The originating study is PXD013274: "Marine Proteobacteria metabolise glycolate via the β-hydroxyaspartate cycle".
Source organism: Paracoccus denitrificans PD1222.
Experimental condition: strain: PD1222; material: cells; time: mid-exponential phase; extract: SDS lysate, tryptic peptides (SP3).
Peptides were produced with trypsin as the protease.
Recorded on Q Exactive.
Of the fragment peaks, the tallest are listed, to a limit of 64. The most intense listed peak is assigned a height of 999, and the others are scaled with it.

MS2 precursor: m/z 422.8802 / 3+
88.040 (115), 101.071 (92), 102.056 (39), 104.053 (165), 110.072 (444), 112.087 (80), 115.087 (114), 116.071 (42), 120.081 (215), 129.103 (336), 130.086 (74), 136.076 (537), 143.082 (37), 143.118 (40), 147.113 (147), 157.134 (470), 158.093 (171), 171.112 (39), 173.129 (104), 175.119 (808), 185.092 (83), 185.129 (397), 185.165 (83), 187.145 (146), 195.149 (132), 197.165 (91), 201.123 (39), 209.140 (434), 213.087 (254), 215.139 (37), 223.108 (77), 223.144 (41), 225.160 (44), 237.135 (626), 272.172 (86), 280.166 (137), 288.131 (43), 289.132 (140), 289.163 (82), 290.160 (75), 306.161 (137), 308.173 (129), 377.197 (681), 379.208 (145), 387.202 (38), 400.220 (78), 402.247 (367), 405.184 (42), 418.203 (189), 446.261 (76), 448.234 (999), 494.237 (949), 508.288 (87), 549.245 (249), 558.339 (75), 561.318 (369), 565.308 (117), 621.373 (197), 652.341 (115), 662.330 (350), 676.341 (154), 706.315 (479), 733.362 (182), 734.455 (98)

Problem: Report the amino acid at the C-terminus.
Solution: R, arginine.

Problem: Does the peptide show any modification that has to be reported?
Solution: None.

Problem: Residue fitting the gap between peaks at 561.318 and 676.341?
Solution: The difference is 115.023, which corresponds to aspartate (D), residue mass 115.027.

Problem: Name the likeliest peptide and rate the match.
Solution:
1) HVAADPDLAAMR (confidence 99%)

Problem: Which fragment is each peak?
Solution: 88.040: immonium D | 104.053: immonium M | 110.072: immonium H | 112.087: immonium R-NH3 | 115.087: int(AA-CO) | 143.082: int(AA) | 143.118: int(VA-CO) | 158.093: y1-NH3 | 171.112: int(VA) | 175.119: y1 | 185.092: int(DP-CO) | 209.140: a2 | 213.087: int(DP) | 237.135: b2 | 289.132: y2-NH3 | 290.160: b3-H2O | 306.161: y2 | 308.173: b3 | 377.197: y3 | 379.208: b4 | 387.202: y7++ | 448.234: y4 | 494.237: b5 | 561.318: y5 | 676.341: y6 | 706.315: b7
Probable co-eluting peptide: IALMEGGR [z=2] - 185.129: b2 | 289.163: y3 | 418.203: y4 | 549.245: y5 | 662.330: y6 | 733.362: y7